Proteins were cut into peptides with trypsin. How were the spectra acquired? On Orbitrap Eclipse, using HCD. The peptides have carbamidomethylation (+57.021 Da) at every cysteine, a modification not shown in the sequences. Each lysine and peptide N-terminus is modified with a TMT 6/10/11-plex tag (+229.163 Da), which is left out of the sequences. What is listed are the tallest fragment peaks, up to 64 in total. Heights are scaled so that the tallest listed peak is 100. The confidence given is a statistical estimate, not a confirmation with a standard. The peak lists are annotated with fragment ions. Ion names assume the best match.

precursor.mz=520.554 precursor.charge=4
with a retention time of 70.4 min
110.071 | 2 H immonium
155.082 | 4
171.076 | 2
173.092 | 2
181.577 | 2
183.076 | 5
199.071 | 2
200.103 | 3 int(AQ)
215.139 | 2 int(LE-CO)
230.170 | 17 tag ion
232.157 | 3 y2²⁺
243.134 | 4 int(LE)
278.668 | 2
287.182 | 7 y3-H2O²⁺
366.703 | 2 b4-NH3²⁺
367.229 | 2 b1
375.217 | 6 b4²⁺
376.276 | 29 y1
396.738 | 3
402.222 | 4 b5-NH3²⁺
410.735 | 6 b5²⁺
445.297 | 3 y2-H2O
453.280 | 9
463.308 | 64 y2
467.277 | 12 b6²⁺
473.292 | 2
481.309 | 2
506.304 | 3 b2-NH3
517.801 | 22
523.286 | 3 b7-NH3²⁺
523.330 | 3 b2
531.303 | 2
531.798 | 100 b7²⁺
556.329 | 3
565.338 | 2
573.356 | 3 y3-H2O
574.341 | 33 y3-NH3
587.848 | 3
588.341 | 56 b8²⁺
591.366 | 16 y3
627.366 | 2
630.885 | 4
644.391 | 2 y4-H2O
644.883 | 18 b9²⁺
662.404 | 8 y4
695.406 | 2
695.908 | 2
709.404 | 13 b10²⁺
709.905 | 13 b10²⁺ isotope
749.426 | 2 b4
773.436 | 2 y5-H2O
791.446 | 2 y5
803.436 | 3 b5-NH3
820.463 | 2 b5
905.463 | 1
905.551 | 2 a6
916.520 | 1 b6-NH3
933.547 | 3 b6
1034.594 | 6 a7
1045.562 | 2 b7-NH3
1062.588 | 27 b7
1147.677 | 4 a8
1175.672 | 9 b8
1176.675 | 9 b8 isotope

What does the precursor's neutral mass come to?
First m/z − 1.00728, then × 4: 2078.187 Da.

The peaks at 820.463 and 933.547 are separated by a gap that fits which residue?
That is a gap of 113.084, so it matches leucine or isoleucine (L/I) (residue mass 113.084).

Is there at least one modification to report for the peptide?
The answer is no.

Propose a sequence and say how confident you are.
HRPEALELLEAQSK - 99%

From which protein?
Kv channel-interacting protein 4 (Kcnip4, Q6PHZ8), residues 68 to 81.